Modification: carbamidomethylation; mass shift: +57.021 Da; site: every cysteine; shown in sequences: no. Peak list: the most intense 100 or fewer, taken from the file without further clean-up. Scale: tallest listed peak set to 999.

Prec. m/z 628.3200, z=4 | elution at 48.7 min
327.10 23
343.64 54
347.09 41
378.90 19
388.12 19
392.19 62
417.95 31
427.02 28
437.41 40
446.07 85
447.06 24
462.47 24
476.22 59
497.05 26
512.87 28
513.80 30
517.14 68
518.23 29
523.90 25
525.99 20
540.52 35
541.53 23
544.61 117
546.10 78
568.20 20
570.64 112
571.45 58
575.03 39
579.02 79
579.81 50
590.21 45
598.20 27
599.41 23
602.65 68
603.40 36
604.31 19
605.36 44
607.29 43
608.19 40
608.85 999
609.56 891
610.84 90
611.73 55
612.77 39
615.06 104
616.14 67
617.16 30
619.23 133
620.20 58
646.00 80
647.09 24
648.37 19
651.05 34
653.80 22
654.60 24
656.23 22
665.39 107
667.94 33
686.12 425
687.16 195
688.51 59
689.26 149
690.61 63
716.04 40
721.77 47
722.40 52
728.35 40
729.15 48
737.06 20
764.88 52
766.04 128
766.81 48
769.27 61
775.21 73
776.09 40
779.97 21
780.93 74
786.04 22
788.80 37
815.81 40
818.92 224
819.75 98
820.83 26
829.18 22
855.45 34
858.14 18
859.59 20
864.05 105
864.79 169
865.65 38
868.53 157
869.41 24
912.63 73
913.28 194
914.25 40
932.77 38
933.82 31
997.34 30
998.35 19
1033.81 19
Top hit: KEEEVAPPAEEEKAVVEEAVEAK - secure, 99%
Modifications: none; Chemical formula: C108H176N26O42; Matched intensity: 37%; Cleavages seen: 8 of 22
Assignments: 347.09 is y3, 446.07 is y4, 517.14 is y5, 775.21 is y7, 864.79 is y16(2+), 913.28 is y17(2+), 608.85 is y17(3+), 615.06 is b5, 686.12 is b6, 818.92 is b15(2+), 868.53 is b16(2+), 447.06 is y4+i, 518.23 is y5+i, 687.16 is b6+i, 776.09 is y7+i

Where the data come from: Proteolytic enzyme: trypsin. The peptide ions were fragmented by CID. Low-resolution MS/MS; allow 0.5 m/z on fragment masses.